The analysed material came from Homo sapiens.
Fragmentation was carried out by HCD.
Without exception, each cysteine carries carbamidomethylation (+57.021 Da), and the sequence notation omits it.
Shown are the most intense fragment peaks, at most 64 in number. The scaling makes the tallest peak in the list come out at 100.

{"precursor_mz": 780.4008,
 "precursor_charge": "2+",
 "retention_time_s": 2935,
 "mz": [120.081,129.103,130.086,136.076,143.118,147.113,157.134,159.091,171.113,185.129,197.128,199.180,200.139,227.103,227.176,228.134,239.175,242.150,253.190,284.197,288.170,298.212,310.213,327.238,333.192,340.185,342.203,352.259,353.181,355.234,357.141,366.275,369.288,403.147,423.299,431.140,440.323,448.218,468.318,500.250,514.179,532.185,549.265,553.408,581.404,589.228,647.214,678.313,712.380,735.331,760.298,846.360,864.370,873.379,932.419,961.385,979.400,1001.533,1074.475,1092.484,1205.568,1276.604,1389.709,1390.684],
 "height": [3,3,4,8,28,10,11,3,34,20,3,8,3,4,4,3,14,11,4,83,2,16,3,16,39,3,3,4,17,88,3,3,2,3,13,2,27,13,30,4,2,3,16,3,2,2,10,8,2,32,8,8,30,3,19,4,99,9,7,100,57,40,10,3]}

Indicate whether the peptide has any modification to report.
Modifications to report: none.

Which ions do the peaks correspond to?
{"147.113": "y(1) +K", "333.192": "y(2) +W", "448.218": "y(3) +D", "549.265": "y(4) +T", "678.313": "y(5) +E", "735.331": "y(6) +G", "864.370": "y(7) +E", "979.400": "y(8) +D", "1092.484": "y(9) +I", "1205.568": "y(10) +L", "1276.604": "y(11) +A", "171.113": "b(2) +GI", "284.197": "b(3) +L", "355.234": "b(4) +A", "468.318": "b(5) +L", "581.404": "b(6) +I", "129.103": "y(1)-H2O", "130.086": "y(1)-NH3", "846.360": "y(7)-H2O", "961.385": "y(8)-H2O", "1074.475": "y(9)-H2O", "143.118": "a(2)", "327.238": "a(4)", "440.323": "a(5)", "553.408": "a(6)", "157.134": "internal-LA-CO", "185.129": "internal-LA", "199.180": "internal-IL-CO", "227.176": "internal-IL", "298.212": "internal-ILA", "342.203": "internal-LID", "403.147": "internal-GETD", "431.140": "internal-DEGE", "159.091": "imm(W)"}

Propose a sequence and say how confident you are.
GILALIDEGETDWK
Confidence: high

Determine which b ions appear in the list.
b2, b3, b4, b5 and b6.

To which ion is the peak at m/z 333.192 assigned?
What appears at m/z 333.192 is y(2), namely the last 2 residues (WK), charge 1+.

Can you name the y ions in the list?
y1, y2, y3, y4, y5, y6, y7, y8, y9, y10 and y11.

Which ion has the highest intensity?
The ion y(9) accounts for m/z 1092.484: the last 9 residues (IDEGETDWK), charge 1+.